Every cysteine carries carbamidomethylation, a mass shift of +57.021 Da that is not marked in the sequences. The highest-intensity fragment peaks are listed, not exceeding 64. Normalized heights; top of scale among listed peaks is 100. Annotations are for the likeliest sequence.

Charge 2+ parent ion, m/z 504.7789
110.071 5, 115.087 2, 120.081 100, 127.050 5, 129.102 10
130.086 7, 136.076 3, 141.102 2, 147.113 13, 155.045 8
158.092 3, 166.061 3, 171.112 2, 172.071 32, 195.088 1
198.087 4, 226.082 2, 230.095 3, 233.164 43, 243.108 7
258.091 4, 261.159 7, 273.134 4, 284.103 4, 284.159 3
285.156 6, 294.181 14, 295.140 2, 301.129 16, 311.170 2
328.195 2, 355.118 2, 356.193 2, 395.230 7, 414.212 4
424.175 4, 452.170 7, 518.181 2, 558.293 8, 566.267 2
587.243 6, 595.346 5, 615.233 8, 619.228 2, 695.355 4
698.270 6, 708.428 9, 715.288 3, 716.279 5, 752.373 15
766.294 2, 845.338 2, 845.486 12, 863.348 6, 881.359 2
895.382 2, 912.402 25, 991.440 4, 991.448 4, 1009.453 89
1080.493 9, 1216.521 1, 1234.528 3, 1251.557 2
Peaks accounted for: 147.11 y1, 294.18 y2, 595.35 y5, 708.43 y6, 845.49 y7, 301.13 b2, 414.21 b3, 129.10 y1-H2O, 130.09 y1-NH3, 273.13 a2, 110.07 imm. H, 120.08 imm. F, 136.08 imm. Y
Likeliest peptide: YHISTIFK [0.99]
Mods: none
Chemical formula: C49H73N11O12
Error: -0.8 ppm
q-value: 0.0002
Residues whose order the peaks leave open: S4-I6

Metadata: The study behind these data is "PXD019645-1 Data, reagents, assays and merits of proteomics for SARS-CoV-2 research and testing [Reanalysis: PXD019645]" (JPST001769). The protease used was trypsin. The data come from Orbitrap Fusion Lumos.